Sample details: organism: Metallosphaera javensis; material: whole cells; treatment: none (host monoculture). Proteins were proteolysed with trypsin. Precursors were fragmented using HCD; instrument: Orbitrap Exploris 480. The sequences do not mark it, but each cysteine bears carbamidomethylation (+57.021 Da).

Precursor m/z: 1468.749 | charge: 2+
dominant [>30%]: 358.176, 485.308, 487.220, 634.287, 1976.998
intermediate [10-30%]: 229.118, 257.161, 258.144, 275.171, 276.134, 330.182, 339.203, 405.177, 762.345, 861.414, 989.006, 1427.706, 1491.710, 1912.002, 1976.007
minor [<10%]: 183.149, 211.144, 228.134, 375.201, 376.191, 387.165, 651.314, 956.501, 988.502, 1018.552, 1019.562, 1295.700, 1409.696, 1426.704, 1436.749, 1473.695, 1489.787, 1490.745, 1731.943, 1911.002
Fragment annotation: 275.171 y2 | 485.308 y4 | 1018.552 y9 | 276.134 b2 | 375.201 b3 | 651.314 b5 | 257.161 y2-H2O | 258.144 y2-NH3 | 358.176 b3-NH3 | 487.220 b4-NH3 | 634.287 b5-NH3 | 762.345 b6-H2O | 861.414 b7-H2O | 183.149 internal IP-CO | 211.144 internal IP | 229.118 internal VE | 339.203 internal PIQ | 1019.562 y9 M+1
Rank 1: QFVEFQ(+0.98)VVPEMIGHYLGEFSIPIQK (35%)